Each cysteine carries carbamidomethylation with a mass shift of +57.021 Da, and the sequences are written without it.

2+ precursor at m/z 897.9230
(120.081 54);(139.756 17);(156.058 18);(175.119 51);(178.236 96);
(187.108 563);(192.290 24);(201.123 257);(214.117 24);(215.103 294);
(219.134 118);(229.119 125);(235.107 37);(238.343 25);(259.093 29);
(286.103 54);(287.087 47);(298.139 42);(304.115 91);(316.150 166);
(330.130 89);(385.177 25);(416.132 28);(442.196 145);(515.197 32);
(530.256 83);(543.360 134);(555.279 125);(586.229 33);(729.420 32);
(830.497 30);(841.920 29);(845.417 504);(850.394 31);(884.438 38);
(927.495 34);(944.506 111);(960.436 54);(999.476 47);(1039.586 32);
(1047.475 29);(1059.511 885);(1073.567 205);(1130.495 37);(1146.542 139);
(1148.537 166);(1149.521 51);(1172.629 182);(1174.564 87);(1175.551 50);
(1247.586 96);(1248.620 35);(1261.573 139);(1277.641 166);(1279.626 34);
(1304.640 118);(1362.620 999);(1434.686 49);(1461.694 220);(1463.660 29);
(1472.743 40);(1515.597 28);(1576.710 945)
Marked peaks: 219.134 -> y2; 1277.641 -> y11; 215.103 -> b2; 316.150 -> b3; 884.438 -> b8; 999.476 -> b9; 1146.542 -> b10; 1247.586 -> b11; 1362.620 -> b12; 1461.694 -> b13; 1576.710 -> b14; 201.123 -> y2-H2O; 298.139 -> b3-H2O; 385.177 -> b4-H2O; 187.108 -> a2; 229.119 -> internal DL; 286.103 -> internal TSD-H2O; 304.115 -> internal TSD; 330.130 -> internal DVD; 120.081 -> imm(F)
Match: DVTSDPLRDFTDVDLS
Confidence in the match: very high
Mods: none; Precursor error: -0.3 ppm; Intensity explained: 53%; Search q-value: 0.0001; Protein match: Sorting nexin-7-like (LOC113505560, A0A7E5WV26); Species: Trichoplusia ni; Observed mass: 1793.831 Da; Order not fixed by the main ion series: D1-V2, S4-D5, P6-R8, L15-S16

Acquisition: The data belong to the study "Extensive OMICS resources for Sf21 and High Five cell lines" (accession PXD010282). Organisms in this study: Spodoptera frugiperda and Trichoplusia ni. Sample details: strain: High Five; material: cells; extract: tryptic peptides, high pH reversed-phase prefractionated; method: MaxQuant Andromeda peak list, HCD FTMS. The protein sample was treated with trypsin for digestion. Note that fragments of known charge are reported as if singly charged.